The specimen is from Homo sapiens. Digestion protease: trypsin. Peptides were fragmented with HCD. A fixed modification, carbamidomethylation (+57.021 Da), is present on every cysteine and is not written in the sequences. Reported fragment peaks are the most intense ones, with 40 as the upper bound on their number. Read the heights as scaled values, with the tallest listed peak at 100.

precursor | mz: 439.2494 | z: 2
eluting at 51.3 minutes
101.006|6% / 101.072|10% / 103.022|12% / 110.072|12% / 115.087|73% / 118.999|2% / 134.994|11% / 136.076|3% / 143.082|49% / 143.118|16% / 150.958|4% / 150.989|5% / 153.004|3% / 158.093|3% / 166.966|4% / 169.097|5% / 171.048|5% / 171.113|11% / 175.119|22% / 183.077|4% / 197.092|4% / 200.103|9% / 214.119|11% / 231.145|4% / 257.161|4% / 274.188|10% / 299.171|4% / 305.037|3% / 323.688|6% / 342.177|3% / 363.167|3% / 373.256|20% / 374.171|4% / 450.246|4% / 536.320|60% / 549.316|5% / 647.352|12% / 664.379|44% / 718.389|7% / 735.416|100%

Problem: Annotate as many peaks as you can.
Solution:
* 101.072 = imm. Q
* 115.087 = a_1
* 136.076 = imm. Y
* 143.082 = b_1
* 158.093 = y_1-NH3
* 175.119 = y_1
* 200.103 = internal AQ
* 214.119 = b_2
* 257.161 = y_2-NH3
* 274.188 = y_2
* 342.177 = b_3
* 363.167 = internal AQY
* 373.256 = y_3
* 536.320 = y_4
* 647.352 = y_5-NH3
* 664.379 = y_5
* 718.389 = y_6-NH3
* 735.416 = y_6

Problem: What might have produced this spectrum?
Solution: (carb)-VAQYVVR
Conf.: 99%